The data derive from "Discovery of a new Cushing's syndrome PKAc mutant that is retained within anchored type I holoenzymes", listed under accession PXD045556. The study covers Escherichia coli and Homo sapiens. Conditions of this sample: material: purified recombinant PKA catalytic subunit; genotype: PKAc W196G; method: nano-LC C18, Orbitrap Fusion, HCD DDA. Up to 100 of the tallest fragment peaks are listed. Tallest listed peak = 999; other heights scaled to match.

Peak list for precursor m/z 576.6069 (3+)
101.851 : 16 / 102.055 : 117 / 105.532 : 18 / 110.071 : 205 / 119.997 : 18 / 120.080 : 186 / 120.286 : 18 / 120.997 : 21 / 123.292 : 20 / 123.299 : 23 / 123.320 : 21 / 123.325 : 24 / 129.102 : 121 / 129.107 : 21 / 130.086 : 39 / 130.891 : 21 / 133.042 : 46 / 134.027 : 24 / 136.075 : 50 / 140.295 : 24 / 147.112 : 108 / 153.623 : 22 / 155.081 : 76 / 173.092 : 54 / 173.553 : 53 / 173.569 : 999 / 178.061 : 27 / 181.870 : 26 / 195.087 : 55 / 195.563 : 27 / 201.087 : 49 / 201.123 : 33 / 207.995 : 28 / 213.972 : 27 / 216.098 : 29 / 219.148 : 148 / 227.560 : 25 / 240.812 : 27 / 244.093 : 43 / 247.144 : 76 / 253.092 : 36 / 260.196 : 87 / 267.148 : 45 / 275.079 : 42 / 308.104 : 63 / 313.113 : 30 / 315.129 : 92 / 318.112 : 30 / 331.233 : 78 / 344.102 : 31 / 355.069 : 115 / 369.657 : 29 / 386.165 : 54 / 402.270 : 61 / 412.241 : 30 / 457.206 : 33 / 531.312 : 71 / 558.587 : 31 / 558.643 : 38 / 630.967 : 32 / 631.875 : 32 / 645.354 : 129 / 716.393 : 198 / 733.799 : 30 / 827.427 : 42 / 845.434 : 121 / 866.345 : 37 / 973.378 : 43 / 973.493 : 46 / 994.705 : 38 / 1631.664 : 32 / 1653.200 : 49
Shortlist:
1) VFFC[Carbamidomethyl]NSGAEANEAALK (prob. 0.99)
Mods: carbamidomethylation on C4; Calculated mass: 1726.7985 Da; Precursor error: +0.2 ppm; Bonds covered: 10 of 15; Observed mass: 1726.799 Da; Residues whose order the peaks leave open: V1-F2, F3-S6, G7-A8
What each peak is: 102.06 = immonium E | 120.08 = immonium F | 129.10 = y1-H2O | 130.09 = y1-NH3 | 133.04 = immonium C(cam) | 147.11 = y1 | 216.10 = int SGA | 219.15 = a2 | 247.14 = b2 | 260.20 = y2 | 315.13 = int EAN | 331.23 = y3 | 386.17 = int AEAN | 402.27 = y4 | 531.31 = y5 | 645.35 = y6 | 716.39 = y7 | 827.43 = y8-H2O | 845.43 = y8 | 866.35 = b8-NH3 | 973.49 = y10